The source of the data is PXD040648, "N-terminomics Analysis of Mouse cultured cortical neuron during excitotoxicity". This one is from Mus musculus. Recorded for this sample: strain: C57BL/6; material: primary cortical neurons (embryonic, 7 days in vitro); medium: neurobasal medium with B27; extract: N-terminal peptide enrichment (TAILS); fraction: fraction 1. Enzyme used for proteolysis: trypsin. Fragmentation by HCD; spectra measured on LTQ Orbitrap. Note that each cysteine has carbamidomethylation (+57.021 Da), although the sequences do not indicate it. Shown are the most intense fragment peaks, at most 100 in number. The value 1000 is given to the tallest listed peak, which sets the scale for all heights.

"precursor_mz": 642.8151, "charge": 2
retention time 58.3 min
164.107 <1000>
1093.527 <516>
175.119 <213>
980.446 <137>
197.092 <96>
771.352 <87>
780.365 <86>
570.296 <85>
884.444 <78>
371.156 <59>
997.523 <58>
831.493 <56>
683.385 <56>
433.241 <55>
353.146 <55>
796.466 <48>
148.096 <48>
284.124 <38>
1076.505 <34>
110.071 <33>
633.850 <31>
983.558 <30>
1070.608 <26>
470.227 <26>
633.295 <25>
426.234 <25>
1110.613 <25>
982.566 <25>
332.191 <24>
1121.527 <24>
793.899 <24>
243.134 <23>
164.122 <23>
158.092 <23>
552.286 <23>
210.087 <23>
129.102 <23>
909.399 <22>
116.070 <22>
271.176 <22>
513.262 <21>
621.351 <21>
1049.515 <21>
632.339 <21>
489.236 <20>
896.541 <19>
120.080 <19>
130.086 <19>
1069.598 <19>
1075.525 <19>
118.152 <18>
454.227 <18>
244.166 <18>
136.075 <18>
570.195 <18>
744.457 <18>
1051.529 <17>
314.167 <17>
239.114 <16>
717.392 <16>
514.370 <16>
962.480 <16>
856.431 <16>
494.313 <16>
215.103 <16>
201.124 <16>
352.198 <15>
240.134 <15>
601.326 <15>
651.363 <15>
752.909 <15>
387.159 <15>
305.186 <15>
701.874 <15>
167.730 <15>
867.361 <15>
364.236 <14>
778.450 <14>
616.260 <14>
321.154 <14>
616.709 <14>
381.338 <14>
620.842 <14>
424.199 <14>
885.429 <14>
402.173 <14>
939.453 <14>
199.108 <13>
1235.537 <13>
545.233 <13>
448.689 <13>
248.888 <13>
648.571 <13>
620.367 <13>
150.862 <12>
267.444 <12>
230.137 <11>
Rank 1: (me2)-YLAEFATGNDR
ID confidence: 0.90
Modifications: dimethylation on the N-terminus
Calculated mass: 1283.6146 Da
Precursor error: +0.8 ppm
Cleavages seen: 6 of 10
Species: Mus musculus
What each peak is: 164.11 is a1, 1093.53 is y10, 175.12 is y1, 980.45 is y9, 780.37 is y7, 1076.51 is y10-17, 633.30 is y6, 158.09 is y1-17, 909.40 is y8, 120.08 is Imm-F, 1075.53 is y10-18, 136.08 is Imm-Y, 387.16 is y3-17, 305.19 is b2, 545.23 is y5-17